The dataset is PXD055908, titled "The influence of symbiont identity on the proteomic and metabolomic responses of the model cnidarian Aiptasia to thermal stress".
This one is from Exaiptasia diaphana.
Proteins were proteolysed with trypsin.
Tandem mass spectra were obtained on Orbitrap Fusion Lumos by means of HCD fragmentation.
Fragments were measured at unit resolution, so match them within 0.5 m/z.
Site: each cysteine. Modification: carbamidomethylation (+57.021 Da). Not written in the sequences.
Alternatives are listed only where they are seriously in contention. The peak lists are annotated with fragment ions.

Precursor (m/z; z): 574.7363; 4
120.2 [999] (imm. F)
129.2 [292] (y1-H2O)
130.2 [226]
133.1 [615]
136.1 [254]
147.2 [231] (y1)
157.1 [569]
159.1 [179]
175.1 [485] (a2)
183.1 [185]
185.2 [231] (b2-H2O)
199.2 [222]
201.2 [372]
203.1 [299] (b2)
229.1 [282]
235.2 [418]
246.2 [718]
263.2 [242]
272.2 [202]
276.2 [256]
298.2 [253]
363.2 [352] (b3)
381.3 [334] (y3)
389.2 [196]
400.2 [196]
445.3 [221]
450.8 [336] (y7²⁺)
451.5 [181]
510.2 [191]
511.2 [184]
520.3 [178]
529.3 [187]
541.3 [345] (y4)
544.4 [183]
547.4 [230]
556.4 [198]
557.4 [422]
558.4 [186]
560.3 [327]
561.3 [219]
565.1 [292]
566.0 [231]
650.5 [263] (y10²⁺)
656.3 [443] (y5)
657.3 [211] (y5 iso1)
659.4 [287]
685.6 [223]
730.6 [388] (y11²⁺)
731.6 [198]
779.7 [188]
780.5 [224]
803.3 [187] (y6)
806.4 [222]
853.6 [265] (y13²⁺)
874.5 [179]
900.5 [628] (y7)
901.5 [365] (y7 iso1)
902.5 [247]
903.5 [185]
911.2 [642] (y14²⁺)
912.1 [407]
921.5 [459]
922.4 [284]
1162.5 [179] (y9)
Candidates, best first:
- SDCIDFVCHFDPFDCPHK	very strong, 99%
Modified residues: only the fixed ones
Formula: C100H138N26O31S3
Theoretical neutral mass: 2294.9183 Da
Mass error: -1.0 ppm
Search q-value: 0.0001
Precursor neutral mass: 2294.916 Da